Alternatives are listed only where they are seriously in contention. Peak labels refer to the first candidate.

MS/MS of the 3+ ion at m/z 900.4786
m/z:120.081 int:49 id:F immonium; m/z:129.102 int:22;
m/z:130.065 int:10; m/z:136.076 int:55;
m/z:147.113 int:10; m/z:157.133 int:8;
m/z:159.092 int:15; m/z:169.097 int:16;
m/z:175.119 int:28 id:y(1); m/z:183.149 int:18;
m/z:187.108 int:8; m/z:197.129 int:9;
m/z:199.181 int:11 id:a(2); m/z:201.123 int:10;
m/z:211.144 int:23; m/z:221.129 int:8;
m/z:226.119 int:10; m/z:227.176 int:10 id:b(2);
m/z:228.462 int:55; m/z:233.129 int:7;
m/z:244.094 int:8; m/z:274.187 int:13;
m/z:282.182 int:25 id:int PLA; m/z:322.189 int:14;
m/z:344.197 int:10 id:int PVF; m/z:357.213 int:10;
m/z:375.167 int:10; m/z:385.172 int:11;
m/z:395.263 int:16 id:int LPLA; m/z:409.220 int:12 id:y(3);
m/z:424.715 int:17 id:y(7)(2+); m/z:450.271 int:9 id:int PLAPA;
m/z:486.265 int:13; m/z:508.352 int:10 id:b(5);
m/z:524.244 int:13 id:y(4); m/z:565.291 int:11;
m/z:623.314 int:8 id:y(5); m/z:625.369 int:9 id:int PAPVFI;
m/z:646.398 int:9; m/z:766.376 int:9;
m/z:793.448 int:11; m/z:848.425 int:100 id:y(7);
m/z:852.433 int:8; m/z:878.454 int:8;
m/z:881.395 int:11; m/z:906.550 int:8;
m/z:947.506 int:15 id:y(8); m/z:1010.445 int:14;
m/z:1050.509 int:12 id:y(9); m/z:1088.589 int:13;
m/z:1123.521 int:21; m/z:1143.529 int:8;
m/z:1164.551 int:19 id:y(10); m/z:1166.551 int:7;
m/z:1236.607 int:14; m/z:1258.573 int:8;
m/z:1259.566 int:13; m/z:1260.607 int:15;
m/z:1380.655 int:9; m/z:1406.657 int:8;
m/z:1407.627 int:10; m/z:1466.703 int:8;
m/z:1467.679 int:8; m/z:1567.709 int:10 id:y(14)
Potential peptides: {"LLPLAPAPVFITSSQNCVPQVDFSR": 0.90}
Chemical formula: C123H195N31O35S
Monoisotopic mass: 2698.4153 Da
Precursor error: -0.5 ppm
Species: Homo sapiens
Observed mass: 2698.414 Da
Residues the ladder does not order: P3-A5, P6-I11, T12-Q15, P19-Q20, F23-S24

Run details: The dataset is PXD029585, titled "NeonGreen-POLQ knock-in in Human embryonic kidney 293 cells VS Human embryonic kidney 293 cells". The sample analysed here came from Homo sapiens. Experimental condition: strain: HEK-293T; material: nuclear extract; extract: mNeonGreen-Trap immunoprecipitation. The digesting enzyme was trypsin. The fragmentation method was HCD, and the measurements were made on Orbitrap Exploris 480.